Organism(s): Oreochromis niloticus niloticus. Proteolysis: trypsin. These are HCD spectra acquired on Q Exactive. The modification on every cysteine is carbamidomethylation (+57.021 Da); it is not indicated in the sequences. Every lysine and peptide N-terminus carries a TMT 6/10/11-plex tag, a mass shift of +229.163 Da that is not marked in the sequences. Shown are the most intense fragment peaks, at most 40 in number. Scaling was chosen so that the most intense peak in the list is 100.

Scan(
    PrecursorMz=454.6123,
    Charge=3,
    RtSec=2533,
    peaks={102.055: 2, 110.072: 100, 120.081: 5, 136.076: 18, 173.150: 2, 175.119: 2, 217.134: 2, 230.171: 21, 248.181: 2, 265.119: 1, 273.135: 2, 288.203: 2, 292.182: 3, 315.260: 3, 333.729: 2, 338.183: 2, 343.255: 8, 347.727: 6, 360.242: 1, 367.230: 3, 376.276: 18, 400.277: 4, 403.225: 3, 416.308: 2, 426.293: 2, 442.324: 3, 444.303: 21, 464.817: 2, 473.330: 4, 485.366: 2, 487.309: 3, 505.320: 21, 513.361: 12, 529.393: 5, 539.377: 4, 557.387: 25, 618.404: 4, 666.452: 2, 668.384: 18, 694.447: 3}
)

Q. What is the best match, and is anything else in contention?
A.
  LTLHYEK [very high]

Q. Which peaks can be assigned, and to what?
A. {"376.276": "y(1) +K", "505.320": "y(2) +E", "668.384": "y(3) +Y", "403.225": "y(4)++ +H", "343.255": "b(1) +L", "444.303": "b(2) +T", "557.387": "b(3) +L", "694.447": "b(4) +H", "347.727": "b(4)++", "487.309": "y(2)-H2O", "426.293": "b(2)-H2O", "539.377": "b(3)-H2O", "315.260": "a(1)", "416.308": "a(2)", "529.393": "a(3)", "666.452": "a(4)", "102.055": "imm E", "110.072": "imm H", "136.076": "imm Y", "230.171": "intact tag"}